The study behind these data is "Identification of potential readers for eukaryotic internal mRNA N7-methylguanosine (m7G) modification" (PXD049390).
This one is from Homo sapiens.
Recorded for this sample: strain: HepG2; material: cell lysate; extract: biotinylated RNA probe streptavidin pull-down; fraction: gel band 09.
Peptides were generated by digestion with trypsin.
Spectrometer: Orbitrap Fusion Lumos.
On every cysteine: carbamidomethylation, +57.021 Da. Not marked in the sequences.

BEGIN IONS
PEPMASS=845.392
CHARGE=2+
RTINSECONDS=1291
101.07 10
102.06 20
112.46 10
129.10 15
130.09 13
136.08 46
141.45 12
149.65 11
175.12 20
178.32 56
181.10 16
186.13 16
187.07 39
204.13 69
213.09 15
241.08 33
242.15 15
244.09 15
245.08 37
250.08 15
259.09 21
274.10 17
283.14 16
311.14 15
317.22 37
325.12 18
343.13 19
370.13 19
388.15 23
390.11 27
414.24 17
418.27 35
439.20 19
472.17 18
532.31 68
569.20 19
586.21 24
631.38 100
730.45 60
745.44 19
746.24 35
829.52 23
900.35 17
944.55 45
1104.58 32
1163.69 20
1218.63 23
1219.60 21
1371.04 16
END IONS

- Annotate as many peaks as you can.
  204.13 [y2 +GK] | 317.22 [y3 +L] | 418.27 [y4 +T] | 532.31 [y5 +N] | 631.38 [y6 +V] | 730.45 [y7 +V] | 829.52 [y8 +V] | 944.55 [y9 +D] | 1104.58 [y10 +C] | 1218.63 [y11 +N] | 343.13 [b4] | 472.17 [b5 +E] | 586.21 [b6 +N] | 746.24 [b7 +C] | 129.10 [y1-H2O] | 130.09 [y1-NH3] | 186.13 [y2-H2O] | 325.12 [b4-H2O] | 187.07 [int. GE] | 244.09 [int. EN] | 274.10 [int. SGE] | 388.15 [int. SGEN] | 390.11 [int. NCD] | 414.24 [int. VVNT] | 101.07 [Imm-Q] | 102.06 [Imm-E]

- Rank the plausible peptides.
  (-17.03)-QSSGENCDVVVNTLGK
Reliability: 99%

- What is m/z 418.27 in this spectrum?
  The ion y4 accounts for m/z 418.27: the last 4 residues (TLGK), charge 1+.

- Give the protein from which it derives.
  Polymeric immunoglobulin receptor (PIGR, P01833), residues 273 to 288.

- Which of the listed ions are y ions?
  y2, y3, y4, y5, y6, y7, y8, y9, y10 and y11.